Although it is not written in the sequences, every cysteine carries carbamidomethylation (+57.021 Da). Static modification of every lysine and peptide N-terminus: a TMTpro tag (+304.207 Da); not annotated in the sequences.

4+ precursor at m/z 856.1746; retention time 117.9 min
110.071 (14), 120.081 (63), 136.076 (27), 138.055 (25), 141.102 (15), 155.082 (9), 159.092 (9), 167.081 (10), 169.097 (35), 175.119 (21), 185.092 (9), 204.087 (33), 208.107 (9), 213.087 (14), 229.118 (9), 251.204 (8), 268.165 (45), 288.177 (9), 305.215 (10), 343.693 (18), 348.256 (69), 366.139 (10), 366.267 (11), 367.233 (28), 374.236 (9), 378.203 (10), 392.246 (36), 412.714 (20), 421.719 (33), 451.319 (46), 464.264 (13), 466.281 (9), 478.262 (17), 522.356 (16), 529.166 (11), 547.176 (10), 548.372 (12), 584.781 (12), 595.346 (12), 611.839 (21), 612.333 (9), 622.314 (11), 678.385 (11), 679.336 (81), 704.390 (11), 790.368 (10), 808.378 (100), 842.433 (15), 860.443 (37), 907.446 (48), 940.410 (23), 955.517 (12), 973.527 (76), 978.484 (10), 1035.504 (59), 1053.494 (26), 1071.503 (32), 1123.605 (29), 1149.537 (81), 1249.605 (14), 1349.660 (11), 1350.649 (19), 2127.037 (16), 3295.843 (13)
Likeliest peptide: SPSQS(+79.97)SLPAVVVETFSATVN(+0.98)GAVEGSTTTGR [0.40]; else SPS(+79.97)QSSLPAVVVETFSATVNGAVEGSTTTGR isolated at M+1 [0.25]; else SPSQS(+79.97)SLPAVVVETFSATVNGAVEGSTTTGR isolated at M+1 [0.20]; else another sequence or form [0.15]
Species: Rattus norvegicus
Matched peaks (top candidate): 175.119 y1, 622.314 y6, 679.336 y7, 808.378 y8, 907.446 y9, 978.484 y10, 1035.504 y11, 1249.605 y13, 1350.649 y14, 392.246 b1, 704.390 b4, 1071.503 b7, 790.368 y8-H2O, 860.443 b6-H3PO4, 940.410 b6-H2O, 973.527 b7-H3PO4, 1053.494 b7-H2O, 141.102 int. PA-CO, 167.081 int. PS-H2O, 169.097 int. PA, 185.092 int. PS, 229.118 int. VE, 268.165 int. PAV, 367.233 int. PAVV, 595.346 int. PAVVVE, 120.081 imm. F, 305.215 cleaved tag

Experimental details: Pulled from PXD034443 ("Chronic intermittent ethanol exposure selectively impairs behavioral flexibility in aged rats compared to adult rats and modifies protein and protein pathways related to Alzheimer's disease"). The sample is from Rattus norvegicus. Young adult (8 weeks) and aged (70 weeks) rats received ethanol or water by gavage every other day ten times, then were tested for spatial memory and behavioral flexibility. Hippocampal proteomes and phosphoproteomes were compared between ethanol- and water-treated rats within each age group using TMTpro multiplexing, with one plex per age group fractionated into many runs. Conditions of this sample: material: hippocampus; time: aged (70 weeks old at start); extract: phosphopeptide enrichment; tmt mix: ethanol gavage and water gavage rats; fraction: 11. Protease for the digest: trypsin. Tandem mass spectra were obtained on Q Exactive HF.